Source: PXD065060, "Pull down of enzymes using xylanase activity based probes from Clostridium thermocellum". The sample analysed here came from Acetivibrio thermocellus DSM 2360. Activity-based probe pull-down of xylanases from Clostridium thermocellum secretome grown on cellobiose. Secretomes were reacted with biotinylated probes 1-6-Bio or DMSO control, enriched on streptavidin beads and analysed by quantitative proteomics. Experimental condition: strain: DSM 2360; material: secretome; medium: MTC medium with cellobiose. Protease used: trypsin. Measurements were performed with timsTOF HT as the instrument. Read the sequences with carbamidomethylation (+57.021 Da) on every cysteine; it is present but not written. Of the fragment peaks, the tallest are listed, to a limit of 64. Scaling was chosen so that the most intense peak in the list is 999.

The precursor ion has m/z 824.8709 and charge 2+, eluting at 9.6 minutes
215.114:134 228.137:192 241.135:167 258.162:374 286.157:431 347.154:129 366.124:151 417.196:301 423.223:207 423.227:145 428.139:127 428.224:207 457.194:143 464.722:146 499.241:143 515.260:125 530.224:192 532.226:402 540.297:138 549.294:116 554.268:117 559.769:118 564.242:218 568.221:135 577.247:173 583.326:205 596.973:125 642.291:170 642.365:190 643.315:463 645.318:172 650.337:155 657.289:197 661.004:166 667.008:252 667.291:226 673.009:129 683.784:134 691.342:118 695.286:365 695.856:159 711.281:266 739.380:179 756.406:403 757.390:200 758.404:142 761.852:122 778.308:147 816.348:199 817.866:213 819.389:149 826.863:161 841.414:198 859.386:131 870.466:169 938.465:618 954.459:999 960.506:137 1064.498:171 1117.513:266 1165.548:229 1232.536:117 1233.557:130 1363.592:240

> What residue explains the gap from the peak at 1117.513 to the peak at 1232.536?
The match is aspartate (D): gap 115.023, residue mass 115.027.

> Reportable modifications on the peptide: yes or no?
Yes. Mods: oxidation on M10.

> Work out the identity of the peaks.
y3 at 423.223 | y5 at 657.289 | y8 at 954.459 | y9 at 1117.513 | y10 at 1232.536 | y11 at 1363.592 | b2 at 286.157 | b3 at 417.196 | b4 at 532.226 | b5 at 695.286 | a2 at 258.162 | a5 at 667.291 | prec-NH3 2+ at 816.348

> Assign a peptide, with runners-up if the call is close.
WVMDYPSISM[Oxidation]FEK (fairly high, 85%); WVMDYP[Oxidation]SISMFEK (very low, 15%)
The fragments leave the site open.

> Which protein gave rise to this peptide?
Beta-xylanase (Cthe_1838, A3DGI0), residues 441 to 453.